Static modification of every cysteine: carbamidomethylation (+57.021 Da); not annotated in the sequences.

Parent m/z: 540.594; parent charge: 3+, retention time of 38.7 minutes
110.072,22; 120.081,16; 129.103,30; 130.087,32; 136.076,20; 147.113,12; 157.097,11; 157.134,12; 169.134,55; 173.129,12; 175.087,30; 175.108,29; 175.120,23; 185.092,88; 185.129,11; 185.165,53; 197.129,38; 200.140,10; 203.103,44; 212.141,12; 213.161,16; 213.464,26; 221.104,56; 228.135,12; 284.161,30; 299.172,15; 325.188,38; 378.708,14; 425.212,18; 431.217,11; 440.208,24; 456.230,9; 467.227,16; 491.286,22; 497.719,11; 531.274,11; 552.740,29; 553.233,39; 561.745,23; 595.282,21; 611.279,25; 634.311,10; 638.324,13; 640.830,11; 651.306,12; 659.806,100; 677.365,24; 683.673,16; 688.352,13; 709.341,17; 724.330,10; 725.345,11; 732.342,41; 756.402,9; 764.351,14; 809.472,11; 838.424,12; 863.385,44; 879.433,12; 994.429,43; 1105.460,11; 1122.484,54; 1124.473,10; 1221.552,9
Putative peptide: TTVPVQMMHQYER
Est. probability: 0.99
Modified residues: none | Elemental formula: C69H110N20O21S2 | Bond coverage: 10 of 12 | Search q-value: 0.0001 | Measured neutral mass: 1618.760 Da | Stretches of unproven order: Y11-E12
Peak identities: y1 = 175.12, y3 = 467.23, y4 = 595.28, y5 = 732.34, y6 = 863.39, y7 = 994.43, y7++ = 497.72, y8 = 1122.48, y8++ = 561.75, y9 = 1221.55, y9++ = 611.28, y10++ = 659.81, y10+++ = 440.21, y11++ = 709.34, b2 = 203.10, y8-NH3 = 1105.46, y8-H2O++ = 552.74, y8-NH3++ = 553.23, b2-H2O = 185.09, b3-H2O = 284.16, a2 = 175.11, int VP-CO = 169.13, int VP = 197.13, int VQ-CO = 200.14, int VQ = 228.14, int PVQ = 325.19, int PVQM = 456.23, int PVQMMH = 724.33, imm(H) = 110.07, imm(Y) = 136.08

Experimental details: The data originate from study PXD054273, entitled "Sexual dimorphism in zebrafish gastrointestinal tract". The sample under study is from Danio rerio. Sample conditions: material: gastrointestinal tract. For digestion, trypsin was used. The mass spectrometer used was Q Exactive HF, with HCD as the fragmentation method.